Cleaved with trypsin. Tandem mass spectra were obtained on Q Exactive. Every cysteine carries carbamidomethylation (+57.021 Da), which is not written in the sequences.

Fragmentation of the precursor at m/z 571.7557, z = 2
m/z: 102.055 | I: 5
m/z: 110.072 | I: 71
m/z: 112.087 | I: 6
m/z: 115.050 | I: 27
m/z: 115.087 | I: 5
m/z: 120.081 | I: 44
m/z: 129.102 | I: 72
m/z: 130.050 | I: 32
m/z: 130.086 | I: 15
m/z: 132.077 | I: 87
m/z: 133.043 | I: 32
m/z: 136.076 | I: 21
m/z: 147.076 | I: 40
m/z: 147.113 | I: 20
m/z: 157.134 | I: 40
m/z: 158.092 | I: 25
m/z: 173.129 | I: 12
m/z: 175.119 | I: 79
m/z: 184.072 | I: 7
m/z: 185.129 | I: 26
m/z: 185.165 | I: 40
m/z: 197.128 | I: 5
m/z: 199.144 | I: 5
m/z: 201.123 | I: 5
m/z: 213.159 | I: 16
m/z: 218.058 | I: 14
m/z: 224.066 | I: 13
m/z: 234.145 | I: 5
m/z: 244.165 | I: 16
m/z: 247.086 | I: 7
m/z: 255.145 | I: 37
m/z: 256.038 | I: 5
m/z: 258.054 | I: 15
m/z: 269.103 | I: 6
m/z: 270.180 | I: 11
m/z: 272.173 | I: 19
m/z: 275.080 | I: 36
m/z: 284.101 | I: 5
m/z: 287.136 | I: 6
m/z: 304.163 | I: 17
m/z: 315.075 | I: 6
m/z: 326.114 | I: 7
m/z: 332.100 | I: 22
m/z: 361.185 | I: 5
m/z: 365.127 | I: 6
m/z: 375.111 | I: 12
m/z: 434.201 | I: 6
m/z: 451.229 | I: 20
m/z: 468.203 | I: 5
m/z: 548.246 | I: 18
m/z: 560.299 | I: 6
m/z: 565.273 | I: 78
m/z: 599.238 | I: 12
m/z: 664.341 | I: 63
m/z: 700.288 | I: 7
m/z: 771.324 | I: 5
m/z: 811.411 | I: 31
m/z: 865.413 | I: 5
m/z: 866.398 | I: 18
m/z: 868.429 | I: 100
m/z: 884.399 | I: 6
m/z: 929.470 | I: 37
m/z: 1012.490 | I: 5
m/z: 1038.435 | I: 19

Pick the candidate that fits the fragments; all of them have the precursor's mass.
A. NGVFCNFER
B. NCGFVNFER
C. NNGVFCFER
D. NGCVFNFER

Option B: NCGFVNFER. Matches among the b and y ions: 4 for A, 9 for B, 3 for C and 6 for D.

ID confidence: 99%
Peak labels: 868.429 -> y7, 175.119 -> y1, 565.273 -> y4, 664.341 -> y5, 120.081 -> F immonium, 275.080 -> b2, 133.043 -> C(cam) immonium, 811.411 -> y6, 158.092 -> y1-17, 332.100 -> b3, 451.229 -> y3, 548.246 -> y4-17, 304.163 -> y2, 258.054 -> b2-17, 247.086 -> a2, 112.087 -> R-17 immonium, 365.127 -> int CGF, 315.075 -> b3-17, 287.136 -> y2-17, 434.201 -> y3-17, 102.055 -> E immonium, 361.185 -> int FVN